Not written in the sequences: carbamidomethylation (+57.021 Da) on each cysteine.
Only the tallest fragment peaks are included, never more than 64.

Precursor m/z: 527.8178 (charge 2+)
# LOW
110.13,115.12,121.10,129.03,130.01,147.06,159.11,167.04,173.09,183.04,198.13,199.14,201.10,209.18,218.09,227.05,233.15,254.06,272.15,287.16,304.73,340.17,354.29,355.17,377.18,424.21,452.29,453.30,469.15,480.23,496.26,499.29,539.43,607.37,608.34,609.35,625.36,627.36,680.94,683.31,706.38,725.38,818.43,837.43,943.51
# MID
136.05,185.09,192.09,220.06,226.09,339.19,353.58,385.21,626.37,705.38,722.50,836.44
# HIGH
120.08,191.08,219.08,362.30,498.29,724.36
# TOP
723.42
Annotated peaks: y1 +R[+10.0083] 185.09 | y2 +S 272.15 | y3 +L 385.21 | y4 +L 498.29 | y5 +Q 626.37 | y6 +P 723.42 | y6^2 362.30 | y7 +I 836.44 | b2 +AF 219.08 | y2-H2O 254.06 | y5-NH3 609.35 | y6-H2O 705.38 | b2-H2O 201.10 | a2 191.08 | imm(F) 120.08 | y4 13C 499.29 | y5 13C 627.36 | y6 13C 724.36 | y7 13C 837.43
Peptide: AFIPQLLSR[+10.0083] (prob. 0.99)
PTMs: a heavy SILAC label on R9
Precursor error: +0.0 ppm
Bond coverage: 7 of 8
Protein match: Insulin-degrading enzyme (IDE, P14735)
Protein's organism: Homo sapiens
Order taken from the database: A1-F2

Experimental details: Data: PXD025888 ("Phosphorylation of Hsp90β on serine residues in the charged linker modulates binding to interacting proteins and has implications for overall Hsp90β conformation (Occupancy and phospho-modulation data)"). The biological source of the sample is Homo sapiens. The instrument used was Orbitrap Fusion. Expect fragment mass errors of up to 0.5 m/z.